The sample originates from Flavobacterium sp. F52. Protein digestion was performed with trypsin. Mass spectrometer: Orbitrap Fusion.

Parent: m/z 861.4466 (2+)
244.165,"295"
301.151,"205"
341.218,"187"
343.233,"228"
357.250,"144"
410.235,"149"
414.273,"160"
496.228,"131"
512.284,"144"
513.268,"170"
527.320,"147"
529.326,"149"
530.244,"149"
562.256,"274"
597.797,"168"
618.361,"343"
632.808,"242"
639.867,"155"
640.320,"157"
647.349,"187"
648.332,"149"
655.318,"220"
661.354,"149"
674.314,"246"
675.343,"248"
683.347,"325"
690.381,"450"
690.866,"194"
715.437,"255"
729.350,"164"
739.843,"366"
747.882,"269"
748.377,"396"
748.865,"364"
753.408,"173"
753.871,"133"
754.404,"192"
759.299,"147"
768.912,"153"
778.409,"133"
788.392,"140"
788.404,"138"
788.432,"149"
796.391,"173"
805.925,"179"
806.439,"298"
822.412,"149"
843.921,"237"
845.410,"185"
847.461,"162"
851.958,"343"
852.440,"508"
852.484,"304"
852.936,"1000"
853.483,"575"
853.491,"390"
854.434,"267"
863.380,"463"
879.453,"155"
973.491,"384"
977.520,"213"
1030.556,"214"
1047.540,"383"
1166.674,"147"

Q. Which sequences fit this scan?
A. LLNNGYAEQTGFAVPK
Posterior probability: 99%

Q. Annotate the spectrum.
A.
  852.94 prec-NH3^2+
  852.44 prec-H2O^2+
  748.38 y14^2+
  1047.54 y10
  739.84 y14-NH3^2+
  618.36 y6
  244.17 y2
  675.34 b6
  343.23 y3
  341.22 b3
  647.35 a6
  796.39 y15-NH3^2+
  729.35 b7-NH3
  847.46 y8
  414.27 y4
  512.28 b5
Likely also present: LIDGKYPNYEAVIPK/2 at m/z 860.47, with y3 357.25, b5 527.32, b6 690.38, y9 1030.56